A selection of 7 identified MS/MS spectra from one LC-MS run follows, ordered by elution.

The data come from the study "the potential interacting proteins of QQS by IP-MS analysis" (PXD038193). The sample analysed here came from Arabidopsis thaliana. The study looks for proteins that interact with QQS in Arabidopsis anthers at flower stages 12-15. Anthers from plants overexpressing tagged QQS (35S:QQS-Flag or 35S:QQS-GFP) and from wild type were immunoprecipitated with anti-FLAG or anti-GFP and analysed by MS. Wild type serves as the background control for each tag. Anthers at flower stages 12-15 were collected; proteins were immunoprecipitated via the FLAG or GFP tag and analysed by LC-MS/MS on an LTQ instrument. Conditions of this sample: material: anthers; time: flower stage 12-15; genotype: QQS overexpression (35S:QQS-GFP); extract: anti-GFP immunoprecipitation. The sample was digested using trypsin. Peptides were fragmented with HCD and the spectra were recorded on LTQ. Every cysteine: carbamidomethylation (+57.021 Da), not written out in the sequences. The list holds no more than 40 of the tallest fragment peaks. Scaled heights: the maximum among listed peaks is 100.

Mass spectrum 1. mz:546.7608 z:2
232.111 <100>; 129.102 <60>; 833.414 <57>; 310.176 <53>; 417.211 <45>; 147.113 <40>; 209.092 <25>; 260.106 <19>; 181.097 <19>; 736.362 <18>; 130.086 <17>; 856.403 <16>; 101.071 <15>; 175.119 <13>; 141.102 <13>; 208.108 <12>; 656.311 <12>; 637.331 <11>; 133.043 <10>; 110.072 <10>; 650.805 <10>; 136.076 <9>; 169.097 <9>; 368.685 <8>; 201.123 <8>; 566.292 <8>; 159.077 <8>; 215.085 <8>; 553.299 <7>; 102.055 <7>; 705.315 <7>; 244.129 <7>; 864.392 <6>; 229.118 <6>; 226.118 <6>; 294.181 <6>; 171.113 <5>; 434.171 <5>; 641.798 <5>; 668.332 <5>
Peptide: CVPPGTYGNK (prob. 90%)
Calculated mass: 1091.5070 Da | Bonds covered: 3 of 9 | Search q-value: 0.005 | Order not shown by the fragments: C1-V2, P4-N9
Fragment assignments: {"129.102": "y1-H2O", "130.086": "y1-NH3", "133.043": "a1", "136.076": "Y immonium", "147.113": "y1", "159.077": "internal-GT", "232.111": "a2", "244.129": "y2-NH3", "260.106": "b2", "294.181": "internal-VPP", "368.685": "y7^2", "417.211": "y8^2", "736.362": "y7", "833.414": "y8"}

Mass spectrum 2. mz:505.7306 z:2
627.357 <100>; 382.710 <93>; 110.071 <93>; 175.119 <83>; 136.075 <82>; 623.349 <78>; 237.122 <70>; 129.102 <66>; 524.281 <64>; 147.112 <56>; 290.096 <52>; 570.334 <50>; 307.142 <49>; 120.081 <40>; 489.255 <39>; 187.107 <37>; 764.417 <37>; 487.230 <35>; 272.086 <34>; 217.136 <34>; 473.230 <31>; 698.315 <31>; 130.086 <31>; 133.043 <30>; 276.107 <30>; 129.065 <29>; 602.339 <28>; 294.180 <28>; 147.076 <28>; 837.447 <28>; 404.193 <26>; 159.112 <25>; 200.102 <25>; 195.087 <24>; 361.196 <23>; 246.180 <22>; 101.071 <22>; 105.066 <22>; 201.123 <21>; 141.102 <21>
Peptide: M[Oxidation]NM[Oxidation]IQWR (prob. 90%)
Calculated mass: 1009.4474 Da | Bonds covered: 4 of 6 | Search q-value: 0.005 | Order not shown by the fragments: M1-M3
Fragment assignments: {"101.071": "Q immonium", "175.119": "y1", "361.196": "y2", "489.255": "y3", "602.339": "y4"}

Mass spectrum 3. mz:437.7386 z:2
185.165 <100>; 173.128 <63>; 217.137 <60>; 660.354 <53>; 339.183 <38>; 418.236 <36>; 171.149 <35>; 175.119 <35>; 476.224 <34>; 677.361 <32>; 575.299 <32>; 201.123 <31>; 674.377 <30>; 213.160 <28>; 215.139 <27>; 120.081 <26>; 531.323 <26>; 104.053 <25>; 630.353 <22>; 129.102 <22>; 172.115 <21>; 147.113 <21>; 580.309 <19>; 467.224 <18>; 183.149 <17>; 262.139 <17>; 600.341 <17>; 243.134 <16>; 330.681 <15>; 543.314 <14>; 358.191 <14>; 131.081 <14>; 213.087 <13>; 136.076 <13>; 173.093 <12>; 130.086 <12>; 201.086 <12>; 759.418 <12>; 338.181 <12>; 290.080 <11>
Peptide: MLSPDIAK (prob. 90%)
Calculated mass: 873.4630 Da | Bonds covered: 3 of 7 | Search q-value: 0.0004 | Order not shown by the fragments: M1-L2, P4-A7
Fragment assignments: {"104.053": "M immonium", "129.102": "y1-H2O", "130.086": "y1-NH3", "147.113": "y1", "201.123": "y2-NH3", "217.137": "a2", "543.314": "y5", "630.353": "y6"}

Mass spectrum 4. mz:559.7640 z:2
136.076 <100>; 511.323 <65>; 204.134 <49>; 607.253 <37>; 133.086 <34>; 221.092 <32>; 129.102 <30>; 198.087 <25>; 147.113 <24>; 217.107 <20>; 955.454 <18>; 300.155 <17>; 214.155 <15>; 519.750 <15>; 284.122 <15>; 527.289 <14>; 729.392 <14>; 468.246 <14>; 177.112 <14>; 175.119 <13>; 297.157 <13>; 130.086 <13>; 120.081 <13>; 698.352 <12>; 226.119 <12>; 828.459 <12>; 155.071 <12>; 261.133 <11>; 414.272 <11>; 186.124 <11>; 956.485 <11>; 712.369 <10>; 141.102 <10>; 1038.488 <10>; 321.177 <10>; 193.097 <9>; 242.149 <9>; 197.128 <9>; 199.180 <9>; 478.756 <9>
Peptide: YGAEMVFSSK (prob. 99%)
Calculated mass: 1117.5114 Da | Bonds covered: 6 of 9 | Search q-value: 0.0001 | Order not shown by the fragments: A3-E4, M5-V6
Fragment assignments: {"120.081": "F immonium", "129.102": "y1-H2O", "130.086": "y1-NH3", "136.076": "Y immonium", "147.113": "y1", "193.097": "a2", "221.092": "b2", "321.177": "y3", "468.246": "y4", "698.352": "y6", "955.454": "y9"}

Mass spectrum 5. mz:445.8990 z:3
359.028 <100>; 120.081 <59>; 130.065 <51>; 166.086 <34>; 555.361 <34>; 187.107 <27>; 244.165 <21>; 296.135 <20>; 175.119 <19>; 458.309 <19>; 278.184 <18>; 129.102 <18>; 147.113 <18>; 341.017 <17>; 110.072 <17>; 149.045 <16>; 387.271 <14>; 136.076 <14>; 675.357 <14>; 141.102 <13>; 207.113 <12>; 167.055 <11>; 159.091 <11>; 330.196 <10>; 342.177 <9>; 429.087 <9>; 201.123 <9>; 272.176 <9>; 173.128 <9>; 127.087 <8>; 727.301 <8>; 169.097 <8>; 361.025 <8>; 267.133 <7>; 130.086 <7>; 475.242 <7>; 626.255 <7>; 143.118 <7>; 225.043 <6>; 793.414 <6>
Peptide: SAHPDWSPAVIR (prob. 90%)
Calculated mass: 1334.6731 Da | Bonds covered: 5 of 11 | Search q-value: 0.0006 | Order not shown by the fragments: S1-H3, P4-S7, V10-I11
Fragment assignments: {"110.072": "H immonium", "159.091": "W immonium", "175.119": "y1", "278.184": "y5^2", "296.135": "b3", "387.271": "y3", "458.309": "y4", "555.361": "y5"}

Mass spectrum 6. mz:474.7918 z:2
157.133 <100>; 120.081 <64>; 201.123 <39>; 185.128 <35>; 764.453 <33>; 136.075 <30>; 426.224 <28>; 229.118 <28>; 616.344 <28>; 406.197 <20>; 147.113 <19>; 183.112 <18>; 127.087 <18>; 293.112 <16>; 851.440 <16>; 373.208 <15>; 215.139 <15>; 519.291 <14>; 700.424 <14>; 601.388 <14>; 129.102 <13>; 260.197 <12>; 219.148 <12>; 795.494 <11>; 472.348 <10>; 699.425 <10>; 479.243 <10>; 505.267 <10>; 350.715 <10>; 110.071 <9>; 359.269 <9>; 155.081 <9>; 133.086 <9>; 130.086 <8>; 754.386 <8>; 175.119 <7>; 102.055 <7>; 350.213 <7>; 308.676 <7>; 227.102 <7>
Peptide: ALYEIVLK (prob. 99%)
Calculated mass: 947.5692 Da | Bonds covered: 6 of 7 | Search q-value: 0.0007 | Order not shown by the fragments: A1-L2
Fragment assignments: {"102.055": "E immonium", "129.102": "y1-H2O", "130.086": "y1-NH3", "136.075": "Y immonium", "147.113": "y1", "157.133": "a2", "185.128": "b2", "260.197": "y2", "359.269": "y3", "406.197": "internal-LYE", "472.348": "y4", "505.267": "internal-YEIV", "601.388": "y5", "764.453": "y6"}

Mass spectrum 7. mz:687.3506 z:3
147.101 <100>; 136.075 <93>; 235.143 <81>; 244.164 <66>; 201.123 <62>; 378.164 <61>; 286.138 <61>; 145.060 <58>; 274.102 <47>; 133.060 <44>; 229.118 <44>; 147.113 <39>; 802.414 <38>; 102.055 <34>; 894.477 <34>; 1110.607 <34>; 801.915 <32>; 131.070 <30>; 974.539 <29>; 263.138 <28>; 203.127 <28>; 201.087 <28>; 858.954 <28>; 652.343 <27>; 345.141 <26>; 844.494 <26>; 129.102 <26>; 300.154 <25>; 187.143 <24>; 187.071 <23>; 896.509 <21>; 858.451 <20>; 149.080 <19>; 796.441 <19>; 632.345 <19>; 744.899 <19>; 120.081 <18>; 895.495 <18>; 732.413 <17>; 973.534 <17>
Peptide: SGEALDAIGPHFFAVNSSLK (prob. 90%)
Calculated mass: 2059.0375 Da | Bonds covered: 6 of 19 | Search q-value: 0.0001 | Order not shown by the fragments: S1-G2, D6-I8, G9-L19
Fragment assignments: {"102.055": "E immonium", "120.081": "F immonium", "129.102": "y1-H2O", "145.060": "b2", "147.113": "y1", "274.102": "b3", "345.141": "b4", "652.343": "y12^2", "801.915": "y15^2", "802.414": "y15^2 iso1", "858.451": "y16^2", "858.954": "y16^2 iso1"}